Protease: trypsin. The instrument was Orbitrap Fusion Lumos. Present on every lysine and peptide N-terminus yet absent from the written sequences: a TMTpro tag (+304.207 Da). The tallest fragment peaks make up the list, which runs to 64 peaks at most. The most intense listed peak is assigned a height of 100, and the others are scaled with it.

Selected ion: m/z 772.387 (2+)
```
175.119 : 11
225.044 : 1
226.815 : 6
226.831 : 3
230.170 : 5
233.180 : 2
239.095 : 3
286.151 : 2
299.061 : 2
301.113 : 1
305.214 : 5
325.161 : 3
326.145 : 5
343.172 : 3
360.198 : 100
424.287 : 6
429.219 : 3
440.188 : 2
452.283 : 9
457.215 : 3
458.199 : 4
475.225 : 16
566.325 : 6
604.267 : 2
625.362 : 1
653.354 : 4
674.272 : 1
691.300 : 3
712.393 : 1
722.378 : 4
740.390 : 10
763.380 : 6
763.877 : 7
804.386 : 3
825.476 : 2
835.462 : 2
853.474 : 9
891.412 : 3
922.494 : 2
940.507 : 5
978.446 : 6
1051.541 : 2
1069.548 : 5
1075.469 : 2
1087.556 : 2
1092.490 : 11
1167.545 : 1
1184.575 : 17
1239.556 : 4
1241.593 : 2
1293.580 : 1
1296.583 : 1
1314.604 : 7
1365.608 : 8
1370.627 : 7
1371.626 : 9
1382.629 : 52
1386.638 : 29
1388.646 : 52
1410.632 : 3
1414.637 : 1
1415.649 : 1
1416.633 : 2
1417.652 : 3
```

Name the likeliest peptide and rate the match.
FNSSLSEDGQR
Confidence in the match: near certain, 99%

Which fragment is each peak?
175.12,y1
360.20,y3
475.23,y4
604.27,y5
691.30,y6
804.39,y7
891.41,y8
978.45,y9
1092.49,y10
452.28,b1
566.33,b2
653.35,b3
740.39,b4
853.47,b5
940.51,b6
1069.55,b7
1184.58,b8
1241.59,b9
286.15,y2-NH3
343.17,y3-NH3
457.22,y4-H2O
458.20,y4-NH3
674.27,y6-NH3
1075.47,y10-NH3
722.38,b4-H2O
835.46,b5-H2O
922.49,b6-H2O
1051.54,b7-H2O
1167.55,b8-NH3
424.29,a1
625.36,a3
712.39,a4
825.48,a5
763.38,precursor-H2O++
763.88,precursor-NH3++
301.11,internal DGQ
305.21,tag ion

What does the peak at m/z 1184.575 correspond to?
m/z 1184.575 = b8; the first 8 residues (FNSSLSED), charge 1+.

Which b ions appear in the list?
b1, b2, b3, b4, b5, b6, b7, b8 and b9.